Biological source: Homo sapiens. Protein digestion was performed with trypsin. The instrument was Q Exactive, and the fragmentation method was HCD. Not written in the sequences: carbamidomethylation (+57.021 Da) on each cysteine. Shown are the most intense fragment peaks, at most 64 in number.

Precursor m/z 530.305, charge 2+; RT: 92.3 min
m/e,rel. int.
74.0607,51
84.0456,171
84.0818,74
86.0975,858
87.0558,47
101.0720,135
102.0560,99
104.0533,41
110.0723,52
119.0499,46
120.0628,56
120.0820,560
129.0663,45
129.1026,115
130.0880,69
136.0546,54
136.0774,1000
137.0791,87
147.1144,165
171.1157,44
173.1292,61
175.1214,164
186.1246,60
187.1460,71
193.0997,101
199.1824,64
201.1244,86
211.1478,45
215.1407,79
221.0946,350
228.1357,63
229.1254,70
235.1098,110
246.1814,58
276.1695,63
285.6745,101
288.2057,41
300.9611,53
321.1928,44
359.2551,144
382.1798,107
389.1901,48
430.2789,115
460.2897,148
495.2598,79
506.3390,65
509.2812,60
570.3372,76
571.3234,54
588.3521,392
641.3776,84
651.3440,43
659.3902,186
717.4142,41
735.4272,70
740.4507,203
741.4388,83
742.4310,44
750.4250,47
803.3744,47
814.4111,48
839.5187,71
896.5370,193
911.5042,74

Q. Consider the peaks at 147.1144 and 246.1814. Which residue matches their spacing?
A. It works out to 99.0670, which fits valine (V) (residue mass 99.0684).

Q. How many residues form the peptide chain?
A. Number of residues: 9.

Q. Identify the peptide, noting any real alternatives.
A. YGVSFFLVK [0.98]

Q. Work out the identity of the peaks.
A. 84.08 imm K-NH3; 86.10 imm L/I; 120.08 imm F; 129.10 y1-H2O; 130.09 y1-NH3; 136.08 imm Y; 137.08 imm Y isotope; 147.11 y1; 193.10 a2; 221.09 b2; 235.11 internal SF; 246.18 y2; 382.18 internal SFF; 389.19 b4-H2O; 506.34 y4; 740.45 y6; 814.41 b7; 839.52 y7; 896.54 y8

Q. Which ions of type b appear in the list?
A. b2 and b7.

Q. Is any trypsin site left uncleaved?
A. No missed sites.